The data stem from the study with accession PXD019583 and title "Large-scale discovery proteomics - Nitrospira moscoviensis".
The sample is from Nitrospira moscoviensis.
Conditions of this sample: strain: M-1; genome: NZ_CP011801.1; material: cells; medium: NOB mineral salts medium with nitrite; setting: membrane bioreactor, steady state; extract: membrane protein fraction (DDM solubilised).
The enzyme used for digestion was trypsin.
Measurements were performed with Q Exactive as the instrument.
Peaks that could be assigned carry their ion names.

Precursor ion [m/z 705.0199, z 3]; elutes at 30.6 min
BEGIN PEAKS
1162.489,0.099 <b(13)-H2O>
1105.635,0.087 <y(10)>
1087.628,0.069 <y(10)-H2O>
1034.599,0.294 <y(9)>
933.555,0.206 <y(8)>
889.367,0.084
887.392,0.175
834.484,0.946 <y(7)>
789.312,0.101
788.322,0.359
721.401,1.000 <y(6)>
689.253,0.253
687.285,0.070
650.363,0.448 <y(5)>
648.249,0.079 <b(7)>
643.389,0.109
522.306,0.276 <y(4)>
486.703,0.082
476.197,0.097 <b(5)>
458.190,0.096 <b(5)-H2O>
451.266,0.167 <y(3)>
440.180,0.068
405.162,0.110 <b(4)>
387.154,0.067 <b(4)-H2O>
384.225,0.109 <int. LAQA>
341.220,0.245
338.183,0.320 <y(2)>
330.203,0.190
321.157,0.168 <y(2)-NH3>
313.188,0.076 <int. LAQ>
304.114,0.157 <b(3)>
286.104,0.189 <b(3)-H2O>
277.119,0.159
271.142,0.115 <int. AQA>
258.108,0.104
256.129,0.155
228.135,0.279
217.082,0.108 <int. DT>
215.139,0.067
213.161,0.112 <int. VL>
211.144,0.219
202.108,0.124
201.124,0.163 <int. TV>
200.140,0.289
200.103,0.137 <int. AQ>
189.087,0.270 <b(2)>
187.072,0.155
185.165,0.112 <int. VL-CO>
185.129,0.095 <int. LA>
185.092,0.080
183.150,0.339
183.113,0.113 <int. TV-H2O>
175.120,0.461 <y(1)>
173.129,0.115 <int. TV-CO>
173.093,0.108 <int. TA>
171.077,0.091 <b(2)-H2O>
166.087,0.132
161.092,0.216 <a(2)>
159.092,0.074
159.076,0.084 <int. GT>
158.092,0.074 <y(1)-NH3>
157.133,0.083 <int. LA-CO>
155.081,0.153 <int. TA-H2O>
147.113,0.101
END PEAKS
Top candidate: TSDTAGDGTTTATVLAQAIYR, secure, 99%
Elemental formula: C88H145N25O35
Monoisotopic mass: 2112.0335 Da
Backbone bonds with an ion: 15 of 20
Species: Nitrospira moscoviensis
Observed mass: 2112.038 Da
Residues the ladder does not order: T1-S2, G6-D7, G8-T11